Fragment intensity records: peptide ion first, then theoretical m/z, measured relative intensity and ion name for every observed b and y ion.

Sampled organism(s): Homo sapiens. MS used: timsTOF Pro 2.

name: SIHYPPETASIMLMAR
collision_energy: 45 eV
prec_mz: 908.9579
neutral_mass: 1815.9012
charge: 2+
mass: [246.156, 338.182, 501.246, 598.298, 734.405, 821.437, 892.474, 1122.565, 1219.617, 1316.670, 1479.733]
rel_int: [44, 100, 82, 43, 33, 13, 36, 23, 36, 43, 29]
label: ["y2", "b3", "b4", "b5", "y6", "y7", "y8", "y10", "y11", "y12", "y13"]

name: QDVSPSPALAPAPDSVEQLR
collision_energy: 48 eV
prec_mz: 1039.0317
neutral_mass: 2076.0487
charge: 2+
mass: [343.161, 430.193, 545.304, 614.278, 644.373, 731.405, 782.368, 895.452, 943.484, 966.489, 1014.521, 1063.542, 1111.574, 1182.611, 1295.695, 1346.659, 1366.733, 1463.785]
rel_int: [96, 76, 65, 54, 100, 65, 76, 39, 17, 63, 35, 37, 65, 39, 21, 52, 17, 16]
label: ["b3", "b4", "y4", "b6", "y5", "y6", "b8", "b9", "y8", "b10", "y9", "b11", "y10", "y11", "y12", "b14", "y13", "y14"]

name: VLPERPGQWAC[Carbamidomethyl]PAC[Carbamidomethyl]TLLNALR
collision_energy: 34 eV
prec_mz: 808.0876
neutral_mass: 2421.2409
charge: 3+
mass: [473.283, 480.768, 564.813, 586.367, 644.829, 699.451, 749.430, 914.453, 918.948, 960.530, 1031.567, 1057.025, 1105.552, 1128.619, 1134.605, 1162.094]
rel_int: [57, 61, 71, 26, 68, 50, 6, 100, 58, 19, 57, 77, 80, 76, 21, 20]
label: ["y4", "y8^2", "y10^2", "y5", "y11^2", "y6", "b7", "y16^2", "b16^2", "y8", "y9", "y18^2", "y19^2", "y10", "b10", "y20^2"]

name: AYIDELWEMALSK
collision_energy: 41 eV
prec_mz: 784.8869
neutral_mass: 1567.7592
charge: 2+
mass: [235.108, 347.229, 348.192, 418.266, 463.219, 549.307, 592.261, 678.349, 705.345, 864.428, 891.425, 977.512, 1106.555, 1221.582, 1222.545, 1334.666]
rel_int: [70, 21, 80, 61, 64, 34, 79, 100, 59, 52, 34, 53, 45, 41, 27, 23]
label: ["b2", "y3", "b3", "y4", "b4", "y5", "b5", "y6", "b6", "y7", "b7", "y8", "y9", "y10", "b10", "y11"]

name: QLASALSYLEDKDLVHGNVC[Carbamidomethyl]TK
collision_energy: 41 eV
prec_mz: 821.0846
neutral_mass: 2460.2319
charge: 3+
mass: [242.150, 400.219, 408.191, 408.195, 507.260, 584.340, 621.302, 635.832, 678.324, 757.867, 814.409, 815.383, 834.436, 895.941, 914.451, 939.457, 1027.531, 1075.033, 1076.562, 1110.552, 1142.562, 1434.711]
rel_int: [36, 36, 53, 55, 63, 34, 45, 84, 52, 100, 52, 24, 42, 74, 42, 34, 23, 66, 44, 62, 32, 39]
label: ["b2", "b4", "y3", "y7^2", "y4", "b6", "y5", "y11^2", "y6", "y13^2", "y14^2", "y7", "b8", "y15^2", "y8", "y16^2", "b19^2", "y19^2", "b10", "y20^2", "y10", "b13"]

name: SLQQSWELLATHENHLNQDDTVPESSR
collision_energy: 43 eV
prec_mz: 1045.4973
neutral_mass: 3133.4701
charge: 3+
mass: [349.183, 544.273, 575.278, 775.394, 859.394, 939.422, 944.471, 989.946, 1001.492, 1005.448, 1025.465, 1082.007, 1133.507, 1203.070, 1296.110, 1403.655]
rel_int: [61, 54, 67, 56, 38, 72, 22, 84, 66, 52, 82, 36, 43, 78, 39, 100]
label: ["y3", "b5", "y5", "y7", "b7", "y16^2", "b16^2", "y17^2", "b17^2", "y9", "y18^2", "y19^2", "y10", "y21^2", "y22^2", "y24^2"]

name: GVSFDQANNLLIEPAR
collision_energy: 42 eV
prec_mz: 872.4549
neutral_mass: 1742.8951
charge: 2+
mass: [244.129, 343.209, 472.251, 506.225, 585.336, 698.420, 705.320, 811.504, 819.363, 925.547, 933.406, 1039.589, 1046.490, 1110.627, 1159.574, 1238.685, 1272.658, 1353.712, 1587.812]
rel_int: [36, 61, 100, 74, 57, 45, 25, 17, 29, 37, 3, 40, 27, 32, 48, 72, 24, 33, 4]
label: ["b3", "y3", "y4", "b5", "y5", "y6", "b7", "y7", "b8", "y8", "b9", "y9", "b10", "y10", "b11", "y11", "b12", "y12", "y14"]

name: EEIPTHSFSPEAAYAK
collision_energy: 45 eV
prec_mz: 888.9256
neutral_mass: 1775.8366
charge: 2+
mass: [372.177, 381.213, 836.415, 1028.468, 1070.515, 1325.601]
rel_int: [100, 93, 46, 83, 90, 65]
label: ["b3", "y3", "y8", "b9", "y10", "b12"]

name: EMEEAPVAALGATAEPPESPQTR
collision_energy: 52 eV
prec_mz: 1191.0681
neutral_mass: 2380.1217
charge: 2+
mass: [390.133, 588.310, 590.213, 687.265, 786.334, 814.405, 857.371, 911.458, 1040.501, 1041.492, 1111.538, 1283.623, 1341.635, 1453.728]
rel_int: [66, 100, 95, 58, 95, 75, 67, 98, 51, 43, 42, 64, 42, 50]
label: ["b3", "y5", "b5", "b6", "b7", "y7", "b8", "y8", "y9", "b10", "y10", "y12", "b14", "y14"]